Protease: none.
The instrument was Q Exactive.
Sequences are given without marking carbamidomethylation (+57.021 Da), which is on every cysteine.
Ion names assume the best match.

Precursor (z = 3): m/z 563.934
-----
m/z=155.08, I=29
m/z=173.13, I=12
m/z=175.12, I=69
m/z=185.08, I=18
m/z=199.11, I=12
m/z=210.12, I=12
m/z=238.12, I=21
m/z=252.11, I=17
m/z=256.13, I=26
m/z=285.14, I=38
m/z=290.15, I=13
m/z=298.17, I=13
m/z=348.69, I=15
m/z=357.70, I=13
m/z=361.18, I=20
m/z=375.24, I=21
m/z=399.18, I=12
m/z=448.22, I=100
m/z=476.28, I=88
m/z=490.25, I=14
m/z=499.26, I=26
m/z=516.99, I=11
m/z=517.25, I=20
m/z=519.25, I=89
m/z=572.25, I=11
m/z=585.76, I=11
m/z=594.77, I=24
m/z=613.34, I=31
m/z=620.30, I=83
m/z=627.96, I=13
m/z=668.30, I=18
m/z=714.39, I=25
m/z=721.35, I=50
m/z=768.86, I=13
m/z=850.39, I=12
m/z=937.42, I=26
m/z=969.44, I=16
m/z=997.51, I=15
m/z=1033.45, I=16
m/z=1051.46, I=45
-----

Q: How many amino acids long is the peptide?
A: Residues: 16.

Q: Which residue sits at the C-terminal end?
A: Residue: arginine (R).

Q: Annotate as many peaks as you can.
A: 175.12 [y1]; 290.15 [y2]; 361.18 [y3]; 448.22 [y4]; 519.25 [y5]; 620.30 [y6]; 721.35 [y7]; 850.39 [y8]; 937.42 [y9]; 1051.46 [y10]; 594.77 [y11++]; 668.30 [y12++]; 155.08 [b2]; 256.13 [b3]; 969.44 [b9]; 1033.45 [y10-H2O]; 585.76 [y11-H2O++]; 238.12 [b3-H2O]; 199.11 [int PT]; 252.11 [int HN]; 285.14 [int FH]; 399.18 [int FHN]

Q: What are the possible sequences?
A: GPTVFHNSETTASADR (prob. 99%)

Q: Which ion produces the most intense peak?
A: m/z 448.22 is due to y4, that is, the last 4 residues (SADR), charge 1+.

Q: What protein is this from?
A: A kinase anchor protein 11 (Akap11, E9Q777, Mus musculus), residues 1540 to 1555.

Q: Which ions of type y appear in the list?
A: y1, y2, y3, y4, y5, y6, y7, y8, y9, y10, y11 and y12.